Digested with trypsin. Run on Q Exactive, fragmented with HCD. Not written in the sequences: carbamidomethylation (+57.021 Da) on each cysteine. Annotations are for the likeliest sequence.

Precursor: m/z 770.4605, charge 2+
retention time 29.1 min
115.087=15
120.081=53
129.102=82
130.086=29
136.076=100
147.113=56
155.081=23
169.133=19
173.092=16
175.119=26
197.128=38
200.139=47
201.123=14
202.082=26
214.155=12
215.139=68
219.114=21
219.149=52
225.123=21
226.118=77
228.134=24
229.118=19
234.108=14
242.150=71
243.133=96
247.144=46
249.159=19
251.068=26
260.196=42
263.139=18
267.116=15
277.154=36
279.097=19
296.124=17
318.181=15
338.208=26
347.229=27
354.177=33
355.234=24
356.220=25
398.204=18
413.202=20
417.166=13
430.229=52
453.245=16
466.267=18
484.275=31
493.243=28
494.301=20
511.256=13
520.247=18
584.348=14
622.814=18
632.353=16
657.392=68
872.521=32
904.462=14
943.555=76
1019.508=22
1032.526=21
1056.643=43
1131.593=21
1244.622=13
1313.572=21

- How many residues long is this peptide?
  It contains 14 residues.

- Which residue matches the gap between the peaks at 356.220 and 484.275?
  The gap equals 128.055 and corresponds to glutamine (Q), which has a residue mass of 128.059.

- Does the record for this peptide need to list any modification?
  Negative.

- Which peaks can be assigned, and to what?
  147.113	y1
260.196	y2
657.392	y6
872.521	y8
943.555	y9
1056.643	y10
243.133	b2
356.220	b3
484.275	b4
129.102	y1-H2O
130.086	y1-NH3
225.123	b2-H2O
338.208	b3-H2O
466.267	b4-H2O
632.353	b12-NH3²⁺
215.139	a2
355.234	int LLQ
398.204	int PSNV

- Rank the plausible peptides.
  #1 ELLQIASKPSNVIK | almost certain

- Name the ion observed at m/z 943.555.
  The ion at m/z 943.555 is y9, corresponding to the last 9 residues (ASKPSNVIK), charge 1+.

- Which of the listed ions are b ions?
  b2, b3 and b4.